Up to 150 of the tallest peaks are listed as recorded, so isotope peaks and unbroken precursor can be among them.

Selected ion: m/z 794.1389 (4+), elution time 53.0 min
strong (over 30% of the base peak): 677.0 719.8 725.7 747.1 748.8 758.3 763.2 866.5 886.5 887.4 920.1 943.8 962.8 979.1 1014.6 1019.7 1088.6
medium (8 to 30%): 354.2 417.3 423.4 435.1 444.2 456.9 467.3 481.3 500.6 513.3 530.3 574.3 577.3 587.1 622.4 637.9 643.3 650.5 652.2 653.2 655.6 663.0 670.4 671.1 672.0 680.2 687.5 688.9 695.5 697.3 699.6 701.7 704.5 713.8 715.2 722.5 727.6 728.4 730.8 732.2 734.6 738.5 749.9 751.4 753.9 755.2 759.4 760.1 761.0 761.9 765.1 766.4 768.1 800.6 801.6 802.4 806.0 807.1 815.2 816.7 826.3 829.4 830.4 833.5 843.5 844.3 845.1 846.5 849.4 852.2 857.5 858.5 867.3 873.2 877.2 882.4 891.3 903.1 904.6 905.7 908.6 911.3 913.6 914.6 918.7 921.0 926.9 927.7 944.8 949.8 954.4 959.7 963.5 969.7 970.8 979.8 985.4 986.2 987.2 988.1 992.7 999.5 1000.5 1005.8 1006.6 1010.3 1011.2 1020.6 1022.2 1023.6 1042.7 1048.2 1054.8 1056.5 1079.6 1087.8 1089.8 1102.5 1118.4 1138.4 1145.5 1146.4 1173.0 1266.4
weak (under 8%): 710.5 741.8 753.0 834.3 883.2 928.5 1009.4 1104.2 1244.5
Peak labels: 866.5 b15 2+, 920.1 b25 3+, 886.5 y9, 943.8 b26 3+, 1014.6 b18 2+, 725.7 b19 3+, 979.1 b17 2+, 677.0 b18 3+, 758.3 y7, 887.4 y9 M+1, 999.5 y10, 417.3 y4, 643.3 y6, 759.4 y7 M+1, 530.3 y5, 829.4 y8, 1000.5 y10 M+1, 577.3 b5, 710.5 b12 2+
Best candidate: ENGFEHPS(+27.99)EVQHQALPQAM(+15.99)LGADILAQAK (0.45); or (+27.99)-ENGFEHPSEVQHQALPQAM(+15.99)LGADILAQAK (0.15)
Neutral mass: 3172.526 Da

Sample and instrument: Sample from Trypanosoma cruzi Dm28c. Sample details: strain: Dm28c; treatment: pull-down bait TcSub2. enzyme=trypsin. Run on LTQ Orbitrap XL ETD. Low-resolution MS/MS; allow 0.5 m/z on fragment masses.